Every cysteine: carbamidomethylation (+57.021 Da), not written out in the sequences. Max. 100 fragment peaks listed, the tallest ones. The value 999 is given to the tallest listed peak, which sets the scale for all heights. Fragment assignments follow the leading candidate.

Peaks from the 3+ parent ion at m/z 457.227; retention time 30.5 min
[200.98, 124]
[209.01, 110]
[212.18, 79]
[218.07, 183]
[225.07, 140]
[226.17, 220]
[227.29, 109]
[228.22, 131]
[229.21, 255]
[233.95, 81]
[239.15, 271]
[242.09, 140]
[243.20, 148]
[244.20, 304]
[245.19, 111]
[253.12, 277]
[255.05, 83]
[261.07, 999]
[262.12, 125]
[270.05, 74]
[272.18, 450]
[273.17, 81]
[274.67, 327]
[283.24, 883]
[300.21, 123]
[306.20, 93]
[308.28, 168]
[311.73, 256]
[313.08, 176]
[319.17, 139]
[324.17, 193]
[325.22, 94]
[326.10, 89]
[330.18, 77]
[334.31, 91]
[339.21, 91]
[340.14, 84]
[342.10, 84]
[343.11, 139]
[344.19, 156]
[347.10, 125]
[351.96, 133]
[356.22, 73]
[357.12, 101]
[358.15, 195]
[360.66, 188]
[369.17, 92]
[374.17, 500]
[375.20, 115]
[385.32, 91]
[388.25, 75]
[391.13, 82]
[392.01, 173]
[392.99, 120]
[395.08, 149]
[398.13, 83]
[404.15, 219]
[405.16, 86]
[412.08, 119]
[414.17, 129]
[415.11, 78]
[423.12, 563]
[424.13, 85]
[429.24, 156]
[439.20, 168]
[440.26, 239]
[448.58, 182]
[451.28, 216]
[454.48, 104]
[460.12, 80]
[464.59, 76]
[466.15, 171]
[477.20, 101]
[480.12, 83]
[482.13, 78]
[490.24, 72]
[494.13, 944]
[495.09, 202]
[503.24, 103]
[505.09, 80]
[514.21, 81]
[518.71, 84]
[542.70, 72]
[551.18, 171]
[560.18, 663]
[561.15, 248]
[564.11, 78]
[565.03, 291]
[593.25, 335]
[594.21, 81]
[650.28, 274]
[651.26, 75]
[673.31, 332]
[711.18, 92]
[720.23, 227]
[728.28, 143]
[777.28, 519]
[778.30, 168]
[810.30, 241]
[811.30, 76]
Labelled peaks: 212.18: b4^2, 261.07: y2, 356.22: y3-H2O, 357.12: y3-NH3, 374.17: y3, 375.20: y3 isotope, 423.12: b4, 424.13: b4 isotope, 494.13: b5, 495.09: b5 isotope, 560.18: y4, 561.15: y4 isotope, 593.25: b6, 594.21: b6 isotope, 650.28: b7, 651.26: b7 isotope, 720.23: y5, 777.28: y6, 778.30: y6 isotope, 810.30: b8, 811.30: b8 isotope
Call: AVHDAVGCWINK
Est. probability: 99%
Modifications: only the fixed ones; Formula: C60H92N18O17S; Theoretical neutral mass: 1368.6609 Da; From protein: Probable xanthine dehydrogenase subunit D (pucD, O32144); Residues: 713-724; Neutral mass: 1368.659 Da

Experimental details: Species: Bacillus subtilis subsp. subtilis NCIB 3610 = ATCC 6051 = DSM 10. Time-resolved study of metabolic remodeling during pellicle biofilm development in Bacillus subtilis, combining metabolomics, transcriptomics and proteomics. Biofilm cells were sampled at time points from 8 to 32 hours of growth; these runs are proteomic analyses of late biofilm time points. The enzyme used for digestion was trypsin. The fragments were produced by HCD. Expect fragment mass errors of up to 0.5 m/z.